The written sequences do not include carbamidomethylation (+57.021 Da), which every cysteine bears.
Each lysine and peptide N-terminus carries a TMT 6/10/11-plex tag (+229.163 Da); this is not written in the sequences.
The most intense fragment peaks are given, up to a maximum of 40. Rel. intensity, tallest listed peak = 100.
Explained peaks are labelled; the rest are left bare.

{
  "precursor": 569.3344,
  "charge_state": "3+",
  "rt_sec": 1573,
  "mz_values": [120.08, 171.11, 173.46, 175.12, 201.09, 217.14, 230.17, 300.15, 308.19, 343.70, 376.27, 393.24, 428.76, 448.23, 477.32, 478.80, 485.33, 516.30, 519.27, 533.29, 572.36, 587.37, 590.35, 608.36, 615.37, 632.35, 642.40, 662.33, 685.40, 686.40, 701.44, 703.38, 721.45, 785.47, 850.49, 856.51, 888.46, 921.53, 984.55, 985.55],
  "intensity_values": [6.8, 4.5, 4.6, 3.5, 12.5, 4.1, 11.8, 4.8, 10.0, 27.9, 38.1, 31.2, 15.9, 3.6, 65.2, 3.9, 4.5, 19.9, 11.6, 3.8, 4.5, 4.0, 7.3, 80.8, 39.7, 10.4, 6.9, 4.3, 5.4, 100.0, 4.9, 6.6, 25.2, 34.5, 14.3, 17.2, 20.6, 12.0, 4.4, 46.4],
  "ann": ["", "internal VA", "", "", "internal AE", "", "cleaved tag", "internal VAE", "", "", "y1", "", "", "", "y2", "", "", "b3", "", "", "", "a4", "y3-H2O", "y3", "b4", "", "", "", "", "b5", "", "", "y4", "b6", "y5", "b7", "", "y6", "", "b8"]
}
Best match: ATNVAVAEIMTK - 99%
PTMs: only the fixed ones
Elemental formula: C69[13C]8H134N16[15N]2O22S
Calculated mass: 1704.9850 Da
Error: -2.1 ppm
Explained intensity: 73%
Bonds covered: 9 of 11
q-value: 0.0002
Protein's organism: Chaetomium thermophilum
Precursor neutral mass: 1704.981 Da

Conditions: This one is from Thermochaetoides thermophila. Conditions of this sample: strain: CGMCC 3.17990; material: mycelium; medium: CCM medium; time: 3 days growth; temperature: 30, 50 and 55 °C mixed in one TMT set; fraction: 10. The proteins underwent trypsin digestion. The mass spectrometer used was Q Exactive Plus, with HCD as the fragmentation method.